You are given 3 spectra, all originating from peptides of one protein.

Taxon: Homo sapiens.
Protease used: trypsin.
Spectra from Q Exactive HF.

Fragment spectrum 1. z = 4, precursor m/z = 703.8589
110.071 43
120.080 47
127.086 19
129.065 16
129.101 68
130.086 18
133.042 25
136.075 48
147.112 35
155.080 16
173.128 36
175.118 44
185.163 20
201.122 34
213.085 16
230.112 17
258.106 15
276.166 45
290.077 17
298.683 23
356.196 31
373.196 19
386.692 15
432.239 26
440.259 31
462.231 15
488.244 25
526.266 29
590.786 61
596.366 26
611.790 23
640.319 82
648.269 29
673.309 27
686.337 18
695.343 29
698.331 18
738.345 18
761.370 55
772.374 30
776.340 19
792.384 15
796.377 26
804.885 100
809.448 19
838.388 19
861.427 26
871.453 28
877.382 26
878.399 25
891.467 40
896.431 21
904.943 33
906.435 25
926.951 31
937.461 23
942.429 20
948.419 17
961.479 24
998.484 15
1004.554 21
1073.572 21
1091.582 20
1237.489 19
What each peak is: 175.118 is y1 +R, 440.259 is y4 +PPA, 596.366 is y5 +R, 298.683 is y5++, 356.196 is y6++ +D, 462.231 is y8++ +PD, 526.266 is y9++ +Q, 590.786 is y10++ +E, 640.319 is y11++ +V, 761.370 is y13++ +NQ, 804.885 is y14++ +S, 861.427 is y15++ +L, 904.943 is y16++ +S, 961.479 is y17++ +L, 155.080 is b2 +GP, 891.467 is b9, 1004.554 is b10 +L, 1091.582 is b11 +S, 906.435 is y8-NH3, 695.343 is y12-H2O++, 796.377 is y14-NH3++, 896.431 is y16-NH3++, 1073.572 is b11-H2O, 127.086 is a2, 173.128 is internal LS-CO, 201.122 is internal LS, 213.085 is internal PD, 230.112 is internal EQ-CO, 258.106 is internal EQ, 110.071 is Imm-H
What it could be:
1. GPSVLHNSVLSLSNQVEQPDDRPPAR | 90%

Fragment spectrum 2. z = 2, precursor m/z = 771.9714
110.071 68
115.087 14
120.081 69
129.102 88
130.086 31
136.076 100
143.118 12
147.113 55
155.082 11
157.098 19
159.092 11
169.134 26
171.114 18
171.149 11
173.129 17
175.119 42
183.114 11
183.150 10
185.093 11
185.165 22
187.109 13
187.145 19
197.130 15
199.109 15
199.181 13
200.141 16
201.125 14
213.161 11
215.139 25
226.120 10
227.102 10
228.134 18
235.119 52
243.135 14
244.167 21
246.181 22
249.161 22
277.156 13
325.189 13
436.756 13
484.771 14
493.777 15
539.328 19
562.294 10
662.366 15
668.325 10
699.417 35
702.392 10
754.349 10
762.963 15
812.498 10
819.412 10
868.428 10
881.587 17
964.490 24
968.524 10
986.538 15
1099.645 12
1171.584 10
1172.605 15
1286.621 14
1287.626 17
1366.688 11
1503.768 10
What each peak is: 147.113 is y1 +K, 246.181 is y2 +V, 881.587 is y8, 235.119 is b2 +HP, 662.366 is b6, 436.756 is b8++ +PI, 986.538 is b9 +N, 493.777 is b9++, 1099.645 is b10 +I, 129.102 is y1-H2O, 130.086 is y1-NH3, 968.524 is b9-H2O, 484.771 is b9-H2O++, 762.963 is p-H2O++, 325.189 is internal LNP, 110.071 is Imm-H
What it could be:
1. HPSILNPINIVVVK | 99%

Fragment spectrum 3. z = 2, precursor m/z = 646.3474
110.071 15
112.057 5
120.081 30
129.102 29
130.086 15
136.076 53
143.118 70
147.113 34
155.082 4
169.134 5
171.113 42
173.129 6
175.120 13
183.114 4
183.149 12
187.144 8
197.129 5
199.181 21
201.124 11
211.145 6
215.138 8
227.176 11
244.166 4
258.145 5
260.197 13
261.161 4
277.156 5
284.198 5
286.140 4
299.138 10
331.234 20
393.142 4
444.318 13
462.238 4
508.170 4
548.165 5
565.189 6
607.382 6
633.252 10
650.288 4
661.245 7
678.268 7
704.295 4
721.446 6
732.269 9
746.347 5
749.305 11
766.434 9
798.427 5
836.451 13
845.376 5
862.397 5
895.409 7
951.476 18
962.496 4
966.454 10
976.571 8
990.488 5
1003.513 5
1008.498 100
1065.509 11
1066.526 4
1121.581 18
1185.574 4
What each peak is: 147.113 is y1 +K, 260.197 is y2 +L, 331.234 is y3 +A, 444.318 is y4 +L, 607.382 is y5 +Y, 836.451 is y7 +DN, 951.476 is y8 +D, 1008.498 is y9 +G, 1121.581 is y10 +I, 171.113 is b2 +GL, 284.198 is b3 +I, 129.102 is y1-H2O, 130.086 is y1-NH3, 990.488 is y9-H2O, 143.118 is a2, 199.181 is internal LI-CO, 227.176 is internal LI, 277.156 is internal YL, 286.140 is internal IGD, 393.142 is internal DNY, 462.238 is internal NYLA, 508.170 is internal DDNY, 136.076 is Imm-Y
What it could be:
1. GLIGDDNYLALK | 99%

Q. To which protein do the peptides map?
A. A disintegrin and metalloproteinase with thrombospondin motifs 15 (ADAMTS15, Q8TE58).

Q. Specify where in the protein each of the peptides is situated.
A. HPSILNPINIVVVK (255-268), GLIGDDNYLALK (718-729), GPSVLHNSVLSLSNQVEQPDDRPPAR (817-842).

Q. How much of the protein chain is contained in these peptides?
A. Sequence coverage is 5% (52 of 950 residues).